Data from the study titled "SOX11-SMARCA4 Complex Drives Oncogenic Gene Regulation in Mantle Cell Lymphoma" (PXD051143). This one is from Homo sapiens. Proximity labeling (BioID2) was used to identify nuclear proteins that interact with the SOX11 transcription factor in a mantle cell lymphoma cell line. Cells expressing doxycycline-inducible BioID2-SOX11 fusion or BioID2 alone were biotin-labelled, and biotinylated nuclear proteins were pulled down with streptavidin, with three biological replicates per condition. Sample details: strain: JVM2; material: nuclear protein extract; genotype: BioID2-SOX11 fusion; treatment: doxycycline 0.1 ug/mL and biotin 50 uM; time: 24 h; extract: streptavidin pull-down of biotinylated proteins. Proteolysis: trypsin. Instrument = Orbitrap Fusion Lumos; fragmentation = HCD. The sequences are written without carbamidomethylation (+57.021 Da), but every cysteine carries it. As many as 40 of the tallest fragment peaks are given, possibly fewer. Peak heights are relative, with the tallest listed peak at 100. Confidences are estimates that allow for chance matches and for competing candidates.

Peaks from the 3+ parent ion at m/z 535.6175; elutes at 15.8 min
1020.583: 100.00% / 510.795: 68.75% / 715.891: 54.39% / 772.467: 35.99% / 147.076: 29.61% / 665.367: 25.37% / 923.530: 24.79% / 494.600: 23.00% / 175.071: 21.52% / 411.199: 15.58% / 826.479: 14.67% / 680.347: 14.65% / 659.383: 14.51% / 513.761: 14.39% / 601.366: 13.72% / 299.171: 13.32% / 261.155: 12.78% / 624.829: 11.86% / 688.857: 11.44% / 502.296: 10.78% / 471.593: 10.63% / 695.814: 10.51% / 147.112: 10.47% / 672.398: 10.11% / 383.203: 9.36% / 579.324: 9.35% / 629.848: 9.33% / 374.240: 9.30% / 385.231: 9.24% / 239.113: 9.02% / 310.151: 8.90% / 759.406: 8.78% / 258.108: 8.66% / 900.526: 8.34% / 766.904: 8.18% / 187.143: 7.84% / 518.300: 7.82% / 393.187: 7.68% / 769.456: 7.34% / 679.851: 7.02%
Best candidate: SSTATHPPGPAVQLNK
Confidence: high
Theoretical neutral mass: 1603.8318 Da
Precursor mass error: -0.7 ppm
Explained intensity: 71%
Taxon: Homo sapiens
Stretches of unproven order: none
Labelled peaks: y1 at 147.112, y2 at 261.155, y3 at 374.240, y4 at 502.296, y5 at 601.366, y6 at 672.398, y7 at 769.456, y7^2 at 385.231, y8 at 826.479, y9 at 923.530, y10 at 1020.583, y10^2 at 510.795, y11^2 at 579.324, y12^2 at 629.848, y13^2 at 665.367, y14^2 at 715.891, y15^2 at 759.406, b2 at 175.071, b3-H2O at 258.108, a2 at 147.076, int TH at 239.113, int AVQ at 299.171, int ATH at 310.151, int TATH at 411.199